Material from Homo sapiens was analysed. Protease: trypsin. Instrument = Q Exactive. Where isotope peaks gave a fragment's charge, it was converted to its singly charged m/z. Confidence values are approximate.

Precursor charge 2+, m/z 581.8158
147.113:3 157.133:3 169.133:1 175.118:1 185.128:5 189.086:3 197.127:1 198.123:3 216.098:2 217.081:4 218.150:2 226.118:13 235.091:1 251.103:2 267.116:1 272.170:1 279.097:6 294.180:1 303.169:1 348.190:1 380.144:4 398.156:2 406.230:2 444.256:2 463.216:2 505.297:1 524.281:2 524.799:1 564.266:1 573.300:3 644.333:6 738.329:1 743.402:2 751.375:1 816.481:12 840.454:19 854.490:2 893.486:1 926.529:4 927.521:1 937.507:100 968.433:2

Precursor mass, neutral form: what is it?
1161.617 Da, the result of (m/z minus 1.00728) times 2.

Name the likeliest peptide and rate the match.
PQPPVAEATPR, 0.99

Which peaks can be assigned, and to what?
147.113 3 n/a
157.133 3 n/a
169.133 1 int PV-CO
175.118 1 y1
185.128 5 n/a
189.086 3 n/a
197.127 1 int PV
198.123 3 a2
216.098 2 n/a
217.081 4 n/a
218.150 2 n/a
226.118 13 b2
235.091 1 n/a
251.103 2 n/a
267.116 1 n/a
272.170 1 y2
279.097 6 n/a
294.180 1 int PPV
303.169 1 n/a
348.190 1 n/a
380.144 4 n/a
398.156 2 n/a
406.230 2 n/a
444.256 2 y4
463.216 2 n/a
505.297 1 n/a
524.281 2 y10-H2O^2+
524.799 1 n/a
564.266 1 n/a
573.300 3 y5
644.333 6 y6
738.329 1 n/a
743.402 2 y7
751.375 1 n/a
816.481 12 n/a
840.454 19 y8
854.490 2 n/a
893.486 1 n/a
926.529 4 n/a
927.521 1 n/a
937.507 100 y9
968.433 2 n/a